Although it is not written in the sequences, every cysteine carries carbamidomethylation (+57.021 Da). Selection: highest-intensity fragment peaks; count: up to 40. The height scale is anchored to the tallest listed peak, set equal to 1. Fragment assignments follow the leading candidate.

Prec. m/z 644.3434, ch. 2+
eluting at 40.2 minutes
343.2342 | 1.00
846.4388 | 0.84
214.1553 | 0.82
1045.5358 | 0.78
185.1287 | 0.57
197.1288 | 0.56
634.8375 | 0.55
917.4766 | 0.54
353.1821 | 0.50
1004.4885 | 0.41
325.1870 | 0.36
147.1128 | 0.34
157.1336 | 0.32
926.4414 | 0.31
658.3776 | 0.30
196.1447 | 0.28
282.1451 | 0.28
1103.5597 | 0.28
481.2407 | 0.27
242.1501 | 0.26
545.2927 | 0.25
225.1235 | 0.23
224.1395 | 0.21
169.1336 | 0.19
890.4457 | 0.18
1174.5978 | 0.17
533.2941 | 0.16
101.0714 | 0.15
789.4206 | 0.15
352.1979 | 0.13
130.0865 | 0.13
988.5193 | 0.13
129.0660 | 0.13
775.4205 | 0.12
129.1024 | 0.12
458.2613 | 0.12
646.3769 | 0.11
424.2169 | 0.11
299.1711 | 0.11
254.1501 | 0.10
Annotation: 147.1128 -> y_1 +K, 533.2941 -> y_5, 646.3769 -> y_6 +L, 775.4205 -> y_7 +E, 890.4457 -> y_8 +D, 1004.4885 -> y_9 +N, 1103.5597 -> y_10 +V, 1174.5978 -> y_11 +A, 185.1287 -> b_2 +IA, 129.1024 -> y_1-H2O, 130.0865 -> y_1-NH3, 458.2613 -> y_4-H2O, 157.1336 -> a_2
Suggested sequence: IAVNDELGSLEK (99%)
Molecular formula: C55H94N14O21; Error: +0.3 ppm; Bonds covered: 8 of 11; Neutral mass: 1286.672 Da
Probably mixed in: QLGAAGMLSDPVK, 2+, precursor 643.84. Ions: 242.1501 -> b_2, 299.1711 -> b_3, 343.2342 -> y_3, 545.2927 -> y_5, 658.3776 -> y_6, 789.4206 -> y_7, 846.4388 -> y_8, 917.4766 -> y_9, 988.5193 -> y_10, 1045.5358 -> y_11

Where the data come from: Species: Synechocystis sp. PCC 6803 substr. GT-I. Experimental condition: strain: PCC 6803 substrain GT-I; material: cells; medium: BG-11; setting: turbidostat photobioreactor, artificial day-night light regime, 7% CO2. For digestion, trypsin was used. Fragmentation by HCD; spectra measured on Q Exactive HF.